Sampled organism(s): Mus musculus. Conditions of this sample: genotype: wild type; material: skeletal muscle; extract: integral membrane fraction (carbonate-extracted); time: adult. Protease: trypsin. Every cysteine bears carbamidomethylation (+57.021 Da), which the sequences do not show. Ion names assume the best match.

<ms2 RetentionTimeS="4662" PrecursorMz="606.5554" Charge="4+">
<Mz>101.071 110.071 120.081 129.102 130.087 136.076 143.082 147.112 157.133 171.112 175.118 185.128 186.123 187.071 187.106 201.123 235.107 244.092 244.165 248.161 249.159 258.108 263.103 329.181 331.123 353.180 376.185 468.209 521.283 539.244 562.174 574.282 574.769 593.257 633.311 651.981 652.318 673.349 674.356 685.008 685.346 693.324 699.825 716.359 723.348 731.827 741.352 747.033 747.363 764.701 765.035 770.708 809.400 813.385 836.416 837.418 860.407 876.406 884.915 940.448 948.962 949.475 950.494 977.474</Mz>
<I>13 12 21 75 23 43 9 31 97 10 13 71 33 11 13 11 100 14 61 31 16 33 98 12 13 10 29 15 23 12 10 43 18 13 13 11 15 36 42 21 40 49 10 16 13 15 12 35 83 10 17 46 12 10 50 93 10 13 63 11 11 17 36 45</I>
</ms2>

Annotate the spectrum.
y1 +K: 147.11
y2 +T: 248.16
y6: 693.32
y9 +NGL: 977.47
y16++: 884.92
y17++ +K: 948.96
y18+++ +G: 651.98
y19+++ +V: 685.01
y20+++ +D: 723.35
y21+++ +A: 747.03
y22+++ +A: 770.71
b2 +LA: 185.13
b16++: 809.40
y1-H2O: 129.10
y1-NH3: 130.09
y16-NH3++: 876.41
y17-NH3++: 940.45
b4-H2O: 353.18
a2: 157.13
int(AAD): 258.11
imm(Q): 101.07
imm(F): 120.08
y18+++ 13C: 652.32
y19+++ 13C: 685.35
y21+++ 13C: 747.36

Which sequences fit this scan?
LAADVGKGSSQREFNGLGDCLTK, 0.99
Probably co-isolated: DFIYVSQDPK, charge 2, m/z 606.30; its peaks: y2 244.17, b2 263.10, b3 376.19, y5 574.28, y6 673.35, y7 836.42